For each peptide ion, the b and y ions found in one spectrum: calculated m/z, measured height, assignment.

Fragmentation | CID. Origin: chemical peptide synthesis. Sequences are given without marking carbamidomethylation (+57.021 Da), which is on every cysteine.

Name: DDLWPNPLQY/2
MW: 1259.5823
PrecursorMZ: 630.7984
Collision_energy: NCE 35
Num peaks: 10
182.081 2 y1
310.140 7 y2
344.145 20 b3
520.277 26 y4
530.225 64 b4
731.372 100 y6
741.320 18 b6
917.452 8 y7
951.457 14 b8
1079.516 16 b9

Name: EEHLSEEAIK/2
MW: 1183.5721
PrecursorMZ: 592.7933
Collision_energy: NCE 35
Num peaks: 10
396.151 15 b3
460.277 8 y4
463.751 100 y8^2
509.235 15 b4
519.741 8 b9^2
528.272 15 y9^2
676.351 62 y6
789.435 31 y7
926.494 15 y8
1038.474 8 b9

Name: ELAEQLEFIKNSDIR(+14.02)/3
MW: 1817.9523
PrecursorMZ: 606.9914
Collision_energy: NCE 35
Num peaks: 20
189.135 2 y1
243.134 5 b2
302.219 45 y2
309.664 1 y5^2
373.711 44 y6^2
417.246 12 y3
430.253 12 y7^2
443.214 2 b4
504.278 71 y4
568.309 91 y9^2
571.272 3 b5
618.321 22 y5
624.851 85 y10^2
684.356 2 b6
688.880 100 y11^2
753.402 92 y12^2
759.378 16 b13^2
788.920 84 y13^2
813.399 1 b7
1073.551 3 b9

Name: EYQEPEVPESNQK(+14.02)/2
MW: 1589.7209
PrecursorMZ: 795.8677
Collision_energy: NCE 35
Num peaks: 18
403.230 17 y3
421.172 4 b3
490.262 3 y4
521.264 7 y9^2
550.214 16 b4
585.786 2 y10^2
649.815 9 y11^2
716.357 100 y6
731.346 9 y12^2
776.310 3 b6
815.426 7 y7
875.378 42 b7
944.468 2 y8
1041.521 95 y9
1101.474 1 b9
1170.564 11 y10
1188.505 1 b10
1302.548 1 b11

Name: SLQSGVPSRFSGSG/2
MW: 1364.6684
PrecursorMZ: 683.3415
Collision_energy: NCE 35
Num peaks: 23
329.182 2 b3
416.214 3 b4
454.193 2 y5
456.749 2 b9^2
473.235 5 b5
519.254 1 y11^2
530.283 2 b10^2
572.304 35 b6
573.799 9 b11^2
583.283 12 y12^2
602.309 6 b12^2
610.294 3 y6
639.826 3 y13^2
645.826 31 b13^2
669.357 5 b7
697.326 1 y7
794.379 100 y8
893.448 6 y9
912.490 4 b9
950.469 6 y10
1037.501 8 y11
1059.558 3 b10
1146.590 2 b11

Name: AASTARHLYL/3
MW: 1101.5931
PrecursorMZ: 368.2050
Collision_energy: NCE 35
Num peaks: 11
132.102 3 y1
143.081 9 b2
295.165 4 y2
348.183 3 b7^2
351.208 2 y5^2
386.727 1 y6^2
404.725 7 b8^2
437.251 3 y7^2
480.767 100 y8^2
486.257 18 b9^2
516.285 20 y9^2

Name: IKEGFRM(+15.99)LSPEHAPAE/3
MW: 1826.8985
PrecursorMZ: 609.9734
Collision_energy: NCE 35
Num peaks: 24
219.098 1 y2
242.186 4 b2
316.150 20 y3
371.229 3 b3
387.187 6 y4
475.733 1 y9^2
496.273 4 b8^2
524.246 2 y5
539.789 13 b9^2
575.319 2 b5
588.316 9 b10^2
627.301 1 y11^2
653.289 3 y6
700.835 6 y12^2
721.366 12 b12^2
729.346 11 y13^2
731.420 1 b6
750.342 9 y7
756.885 86 b13^2
793.867 100 y14^2
805.411 3 b14^2
837.374 4 y8
840.930 11 b15^2
857.914 9 y15^2